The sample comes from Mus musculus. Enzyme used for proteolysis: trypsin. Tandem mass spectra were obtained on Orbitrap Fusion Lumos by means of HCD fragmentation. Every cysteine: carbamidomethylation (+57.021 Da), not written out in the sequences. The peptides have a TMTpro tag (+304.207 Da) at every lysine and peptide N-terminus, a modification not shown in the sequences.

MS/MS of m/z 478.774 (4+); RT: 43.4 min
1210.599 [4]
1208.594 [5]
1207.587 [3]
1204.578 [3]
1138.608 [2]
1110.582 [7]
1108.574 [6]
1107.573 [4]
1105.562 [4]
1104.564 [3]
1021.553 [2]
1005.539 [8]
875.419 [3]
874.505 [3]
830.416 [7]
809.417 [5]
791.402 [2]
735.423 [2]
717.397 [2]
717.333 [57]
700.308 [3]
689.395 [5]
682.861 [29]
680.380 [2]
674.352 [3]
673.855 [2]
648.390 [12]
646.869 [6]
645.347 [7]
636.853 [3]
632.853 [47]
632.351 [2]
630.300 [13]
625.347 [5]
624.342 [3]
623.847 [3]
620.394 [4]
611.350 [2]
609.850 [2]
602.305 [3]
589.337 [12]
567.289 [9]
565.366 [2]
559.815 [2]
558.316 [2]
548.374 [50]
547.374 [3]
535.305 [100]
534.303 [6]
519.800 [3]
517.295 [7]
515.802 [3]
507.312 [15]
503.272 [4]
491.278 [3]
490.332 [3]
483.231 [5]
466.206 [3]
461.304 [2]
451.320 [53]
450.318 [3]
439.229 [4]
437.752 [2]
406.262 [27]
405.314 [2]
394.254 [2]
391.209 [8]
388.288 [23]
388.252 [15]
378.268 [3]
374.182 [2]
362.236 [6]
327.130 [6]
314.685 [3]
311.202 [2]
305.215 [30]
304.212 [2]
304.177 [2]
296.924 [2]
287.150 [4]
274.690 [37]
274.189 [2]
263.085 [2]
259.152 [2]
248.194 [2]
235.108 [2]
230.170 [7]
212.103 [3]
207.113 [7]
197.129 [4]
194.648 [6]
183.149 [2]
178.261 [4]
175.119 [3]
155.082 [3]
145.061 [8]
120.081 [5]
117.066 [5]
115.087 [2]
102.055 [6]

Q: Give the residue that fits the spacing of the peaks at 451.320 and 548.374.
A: The step is 97.054; proline (P) has residue mass 97.053 and matches it.

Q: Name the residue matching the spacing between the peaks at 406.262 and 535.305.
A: gap=129.043; residue=glutamate (E); residue mass=129.043

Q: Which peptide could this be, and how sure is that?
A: TEISFRPNDPK (0.99)

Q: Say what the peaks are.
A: 451.320 = y1; 548.374 = y2; 274.690 = y2 2+; 437.752 = y5 2+; 515.802 = y6 2+; 589.337 = y7 2+; 632.853 = y8 2+; 689.395 = y9 2+; 406.262 = b1; 535.305 = b2; 648.390 = b3; 735.423 = b4; 519.800 = b6 2+; 625.347 = b8 2+; 682.861 = b9 2+; 623.847 = y8-H2O 2+; 624.342 = y8-NH3 2+; 517.295 = b2-H2O; 559.815 = b7-NH3 2+; 673.855 = b9-H2O 2+; 674.352 = b9-NH3 2+; 378.268 = a1; 507.312 = a2; 620.394 = a3; 207.113 = internal SF-CO; 212.103 = internal PN; 235.108 = internal SF; 304.177 = internal FR; 327.130 = internal PND; 391.209 = internal SFR; 483.231 = internal RPND; 102.055 = imm. E; 120.081 = imm. F; 305.215 = whole tag

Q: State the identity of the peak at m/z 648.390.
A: m/z 648.390 = b3; the first 3 residues (TEI), charge 1+.

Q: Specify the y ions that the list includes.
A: y1, y2, y5, y6, y7, y8 and y9.

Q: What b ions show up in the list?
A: b1, b2, b3, b4, b6, b8 and b9.